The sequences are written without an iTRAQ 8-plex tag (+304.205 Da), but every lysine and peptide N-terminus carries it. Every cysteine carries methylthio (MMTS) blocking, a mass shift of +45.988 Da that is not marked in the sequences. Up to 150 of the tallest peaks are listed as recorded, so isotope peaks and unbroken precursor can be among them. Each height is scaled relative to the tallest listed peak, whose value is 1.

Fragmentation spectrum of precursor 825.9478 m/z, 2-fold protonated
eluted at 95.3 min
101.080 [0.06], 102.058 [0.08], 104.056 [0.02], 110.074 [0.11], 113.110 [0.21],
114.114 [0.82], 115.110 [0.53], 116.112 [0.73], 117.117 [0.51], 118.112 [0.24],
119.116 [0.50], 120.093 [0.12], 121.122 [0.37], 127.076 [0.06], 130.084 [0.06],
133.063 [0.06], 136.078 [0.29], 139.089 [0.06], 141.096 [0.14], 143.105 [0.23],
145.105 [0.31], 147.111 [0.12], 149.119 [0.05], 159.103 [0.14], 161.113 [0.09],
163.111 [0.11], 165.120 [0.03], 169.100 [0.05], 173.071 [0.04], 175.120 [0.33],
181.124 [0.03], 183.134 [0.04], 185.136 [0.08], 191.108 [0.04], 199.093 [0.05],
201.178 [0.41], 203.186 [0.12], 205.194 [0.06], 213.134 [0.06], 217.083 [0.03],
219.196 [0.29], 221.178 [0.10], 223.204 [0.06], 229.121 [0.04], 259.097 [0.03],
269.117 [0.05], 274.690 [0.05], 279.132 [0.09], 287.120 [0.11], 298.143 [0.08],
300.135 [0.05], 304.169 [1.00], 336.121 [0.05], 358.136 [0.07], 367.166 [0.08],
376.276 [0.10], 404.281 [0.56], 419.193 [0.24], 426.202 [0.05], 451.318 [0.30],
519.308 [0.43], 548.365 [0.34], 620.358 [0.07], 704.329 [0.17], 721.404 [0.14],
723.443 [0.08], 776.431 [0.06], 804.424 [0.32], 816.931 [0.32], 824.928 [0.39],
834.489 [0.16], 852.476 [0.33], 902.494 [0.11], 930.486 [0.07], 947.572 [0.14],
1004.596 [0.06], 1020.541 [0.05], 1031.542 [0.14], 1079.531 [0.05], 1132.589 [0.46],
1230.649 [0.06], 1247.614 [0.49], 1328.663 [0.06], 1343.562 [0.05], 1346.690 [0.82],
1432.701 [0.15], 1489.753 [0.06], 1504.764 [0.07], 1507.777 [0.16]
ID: VDTTILGLDDER
P(correct): 0.99
Close rivals: nothing close
PTMs: only the fixed ones | Elemental formula: C63[13C]7H119N18[15N]O26 | Explained intensity: 44% | Bonds covered: 9 of 11 | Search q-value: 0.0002 | Measured neutral mass: 1649.881 Da | Stretches of unproven order: L8-D9, D10-E11
Peak assignments:
m/z 113.11: reporter ion
m/z 114.11: reporter ion
m/z 115.11: reporter ion
m/z 116.11: reporter ion
m/z 117.12: reporter ion
m/z 118.11: reporter ion
m/z 119.12: reporter ion
m/z 121.12: reporter ion
m/z 175.12: y1
m/z 404.28: b1
m/z 419.19: y3
m/z 519.31: b2
m/z 620.36: b3
m/z 704.33: y6
m/z 721.40: b4
m/z 834.49: b5
m/z 930.49: y8
m/z 947.57: b6
m/z 1004.60: b7
m/z 1031.54: y9
m/z 1132.59: y10
m/z 1247.61: y11

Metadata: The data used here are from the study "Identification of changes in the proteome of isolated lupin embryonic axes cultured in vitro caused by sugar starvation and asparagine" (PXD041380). Species listed for the study: Lupinus albus and Lupinus mutabilis. Experimental condition: material: embryonic axes; time: 96 h in vitro culture; medium: Heller medium. The proteins were cleaved with trypsin. For these measurements the instrument was Q Exactive.